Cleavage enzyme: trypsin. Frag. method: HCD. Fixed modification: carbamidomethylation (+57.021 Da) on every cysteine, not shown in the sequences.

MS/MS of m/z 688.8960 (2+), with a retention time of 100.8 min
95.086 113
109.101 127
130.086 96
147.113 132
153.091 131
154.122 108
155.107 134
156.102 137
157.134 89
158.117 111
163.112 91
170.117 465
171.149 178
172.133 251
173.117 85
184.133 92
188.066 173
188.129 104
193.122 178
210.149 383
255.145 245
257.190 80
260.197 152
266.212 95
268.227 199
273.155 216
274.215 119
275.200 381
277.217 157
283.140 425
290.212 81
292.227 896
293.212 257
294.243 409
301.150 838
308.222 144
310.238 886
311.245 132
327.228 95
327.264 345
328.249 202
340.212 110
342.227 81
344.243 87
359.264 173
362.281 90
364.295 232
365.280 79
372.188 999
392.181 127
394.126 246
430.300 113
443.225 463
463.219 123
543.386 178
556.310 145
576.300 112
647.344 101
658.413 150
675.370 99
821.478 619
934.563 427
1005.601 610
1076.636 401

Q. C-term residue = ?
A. Lysine (K).

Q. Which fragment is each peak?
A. 130.086: y1-17, 147.113: y1, 188.066: b2, 260.197: y2, 273.155: a3, 283.140: b3-18, 301.150: b3, 359.264: y3, 372.188: b4, 392.181: internal LYD, 430.300: y4, 443.225: b5, 463.219: internal ALYD, 543.386: y5, 556.310: b6, 658.413: y6, 821.478: y7, 934.563: y8, 1005.601: y9, 1076.636: y10

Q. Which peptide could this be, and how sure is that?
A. [+43.0058]-GSLAALYDLAVLK - 99%

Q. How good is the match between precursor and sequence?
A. From the calculated m/z, 688.8928, an error of +4.6 ppm follows.

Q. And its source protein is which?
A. Nuclear factor related to kappa-B-binding protein (NFRKB, Q6P4R8), residues 297 to 309.

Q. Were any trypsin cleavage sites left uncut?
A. Missed sites: 0.